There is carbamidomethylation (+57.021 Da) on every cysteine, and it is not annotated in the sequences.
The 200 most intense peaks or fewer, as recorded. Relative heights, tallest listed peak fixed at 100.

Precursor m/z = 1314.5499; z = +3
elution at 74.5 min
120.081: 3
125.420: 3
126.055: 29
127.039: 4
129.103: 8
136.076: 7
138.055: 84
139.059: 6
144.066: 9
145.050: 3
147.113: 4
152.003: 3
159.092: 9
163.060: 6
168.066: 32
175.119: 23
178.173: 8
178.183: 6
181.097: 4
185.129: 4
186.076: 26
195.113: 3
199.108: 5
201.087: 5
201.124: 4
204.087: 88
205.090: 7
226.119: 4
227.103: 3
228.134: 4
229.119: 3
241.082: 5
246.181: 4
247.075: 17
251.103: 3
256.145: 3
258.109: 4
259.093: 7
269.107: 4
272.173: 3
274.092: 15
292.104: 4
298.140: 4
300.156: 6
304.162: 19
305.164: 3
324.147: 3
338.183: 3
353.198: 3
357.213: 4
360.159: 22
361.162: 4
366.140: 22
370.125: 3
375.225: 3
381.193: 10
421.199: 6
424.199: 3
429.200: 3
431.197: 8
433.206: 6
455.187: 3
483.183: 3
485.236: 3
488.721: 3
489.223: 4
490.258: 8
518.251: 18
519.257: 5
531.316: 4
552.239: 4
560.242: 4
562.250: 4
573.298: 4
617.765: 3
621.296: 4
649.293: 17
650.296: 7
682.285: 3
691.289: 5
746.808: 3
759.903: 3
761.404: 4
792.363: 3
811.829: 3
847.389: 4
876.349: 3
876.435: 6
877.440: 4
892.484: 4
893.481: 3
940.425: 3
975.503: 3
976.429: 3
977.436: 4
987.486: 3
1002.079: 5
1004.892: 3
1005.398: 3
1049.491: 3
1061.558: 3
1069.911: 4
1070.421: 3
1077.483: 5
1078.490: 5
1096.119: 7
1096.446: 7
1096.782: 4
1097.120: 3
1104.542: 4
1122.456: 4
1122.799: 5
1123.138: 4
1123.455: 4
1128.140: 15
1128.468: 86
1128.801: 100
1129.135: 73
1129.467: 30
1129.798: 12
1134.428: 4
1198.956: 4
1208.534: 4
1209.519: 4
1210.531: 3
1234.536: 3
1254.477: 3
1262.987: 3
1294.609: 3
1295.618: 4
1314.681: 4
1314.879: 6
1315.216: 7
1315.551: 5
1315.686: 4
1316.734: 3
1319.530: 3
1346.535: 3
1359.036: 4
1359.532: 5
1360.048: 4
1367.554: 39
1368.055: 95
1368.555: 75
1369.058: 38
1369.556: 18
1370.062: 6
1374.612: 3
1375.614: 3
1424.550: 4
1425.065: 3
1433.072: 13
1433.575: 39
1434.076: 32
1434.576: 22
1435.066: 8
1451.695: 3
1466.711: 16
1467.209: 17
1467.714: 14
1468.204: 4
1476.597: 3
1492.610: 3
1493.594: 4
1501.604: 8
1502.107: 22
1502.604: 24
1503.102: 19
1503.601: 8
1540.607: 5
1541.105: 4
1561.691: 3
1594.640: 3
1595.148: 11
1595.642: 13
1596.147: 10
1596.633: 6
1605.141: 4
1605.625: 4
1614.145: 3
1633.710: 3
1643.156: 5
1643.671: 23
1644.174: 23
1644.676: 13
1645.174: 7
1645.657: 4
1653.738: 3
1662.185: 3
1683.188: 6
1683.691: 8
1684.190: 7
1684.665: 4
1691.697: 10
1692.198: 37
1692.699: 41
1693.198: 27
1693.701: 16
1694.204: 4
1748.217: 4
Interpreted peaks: y1 +R at 175.12; y2 +E at 304.16; y3 +E at 433.21; y4 +E at 562.25; y5 +E at 691.29; y6 +R at 847.39; y6^2 at 424.20; y7 +E at 976.43; y7^2 at 488.72; y9^2 +EE at 617.77; y10^2 +E at 682.29; y11 +E at 1492.61; y11^2 at 746.81; y15^2 at 1004.89; y21^2 at 1367.55; y22^2 +M at 1433.07; y23^2 +H at 1501.60; y24^2 +W at 1594.64; y26^2 +PP at 1691.70; b2 +MD at 247.08; b3 +L at 360.16; b4 +A at 431.20; b5 +E at 560.24; b8 +PPW at 940.43; b9 +H at 1077.48; b10 +M at 1208.53; y10-NH3 at 1346.54; y21-NH3^2 at 1359.04; y22-NH3^2 at 1424.55; y26-NH3^2 at 1683.19; a9 at 1049.49; imm. W at 159.09; y2 iso1 at 305.16; b3 iso1 at 361.16; y7 iso1 at 977.44; y15^2 iso1 at 1005.40; b9 iso1 at 1078.49; y21-NH3^2 iso1 at 1359.53; y21^2 iso1 at 1368.06; y21^2 iso2 at 1368.56; y21^2 iso3 at 1369.06; y22^2 iso1 at 1433.58; y22^2 iso2 at 1434.08; y22^2 iso3 at 1434.58; y23^2 iso1 at 1502.11; y23^2 iso2 at 1502.60; y23^2 iso3 at 1503.10; y26-NH3^2 iso1 at 1683.69; y26-NH3^2 iso2 at 1684.19; y26^2 iso1 at 1692.20; y26^2 iso2 at 1692.70; y26^2 iso3 at 1693.20
Assignment: MDLAEPPWHMPLQEEEEEEEEEEEEREEEER (confident, 99%)
Mods: none
Chemical formula: C163H241N41O69S2
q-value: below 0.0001
Protein's organism: Mus musculus
Neutral mass: 3940.628 Da

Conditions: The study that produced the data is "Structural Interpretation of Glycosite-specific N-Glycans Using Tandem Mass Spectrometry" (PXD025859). Experimental condition: organism: Mus musculus; material: brain; treatment: untreated; extract: MAX glycopeptide enrichment. Protease for the digest: trypsin. Spectra were acquired by HCD fragmentation; the instrument was Orbitrap Fusion Lumos.